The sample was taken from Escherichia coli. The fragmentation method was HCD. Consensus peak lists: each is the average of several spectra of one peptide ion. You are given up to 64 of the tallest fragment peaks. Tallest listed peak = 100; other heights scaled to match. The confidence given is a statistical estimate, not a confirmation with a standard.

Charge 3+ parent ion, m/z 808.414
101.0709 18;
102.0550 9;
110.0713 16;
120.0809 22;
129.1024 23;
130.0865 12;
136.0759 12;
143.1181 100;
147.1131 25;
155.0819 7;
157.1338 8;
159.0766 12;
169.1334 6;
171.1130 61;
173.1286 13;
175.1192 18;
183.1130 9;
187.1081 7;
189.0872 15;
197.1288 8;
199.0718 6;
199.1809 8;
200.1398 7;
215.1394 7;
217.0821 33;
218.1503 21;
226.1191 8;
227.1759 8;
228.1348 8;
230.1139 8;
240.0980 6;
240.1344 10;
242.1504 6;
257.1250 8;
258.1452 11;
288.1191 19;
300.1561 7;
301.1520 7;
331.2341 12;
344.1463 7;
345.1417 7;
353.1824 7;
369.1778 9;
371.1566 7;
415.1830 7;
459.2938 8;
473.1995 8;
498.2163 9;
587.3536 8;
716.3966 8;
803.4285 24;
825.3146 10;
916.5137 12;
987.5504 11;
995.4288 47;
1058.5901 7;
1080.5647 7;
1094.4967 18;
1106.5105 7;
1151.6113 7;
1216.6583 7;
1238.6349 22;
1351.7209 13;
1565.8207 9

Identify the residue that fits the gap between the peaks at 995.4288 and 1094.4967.
The match is valine (V): gap 99.0679, residue mass 99.0684.

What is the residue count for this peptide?
It contains 24 residues.

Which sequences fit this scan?
AVSEATAEVDVISAAALSEQQLAK, carrying a sodium ion in place of a proton (+21.982 Da) at an undetermined site
Estimated confidence: secure, 99%
Runners-up: none close

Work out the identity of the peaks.
y1+ = 147.1131, y2+ = 218.1503, y3+ = 331.2341, y4+ = 459.2938, y5+ = 587.3536, y6+ = 716.3966, y7+ = 803.4285, y8+ = 916.5137, y9+ = 987.5504, y10+ = 1058.5901, y12+ = 1216.6583, y15+ = 1565.8207, b2+ = 171.1130, b3+ = 258.1452, b10+ = 995.4288, b11+ = 1094.4967, y1-H2O+ = 129.1024, y1-NH3+ = 130.0865, y2-H2O+ = 200.1398, b3-H2O+ = 240.1344, b4-H2O+ = 369.1778, a2+ = 143.1181, int. SA = 159.0766, int. VS = 187.1081, int. SE-CO = 189.0872, int. SE-H2O = 199.0718, int. SE = 217.0821, int. SAA = 230.1139, int. QL = 242.1504, int. QQ = 257.1250, int. SEA = 288.1191, int. AEV = 300.1561, int. SAAA = 301.1520, int. SEQ = 345.1417, int. SEQQ = 473.1995, Q immonium = 101.0709, E immonium = 102.0550

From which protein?
ATP synthase subunit delta (atpH, P0ABA4), residues 101 to 124.

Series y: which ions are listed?
y1, y2, y3, y4, y5, y6, y7, y8, y9, y10, y12 and y15.

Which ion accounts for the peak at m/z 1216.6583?
m/z 1216.6583, ion y12+, the last 12 residues (SAAALSEQQLAK), charge 1+.

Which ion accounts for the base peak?
m/z: 143.1181 | Ion: a2+ | Description: the first 2 residues (AV), charge 1+, minus CO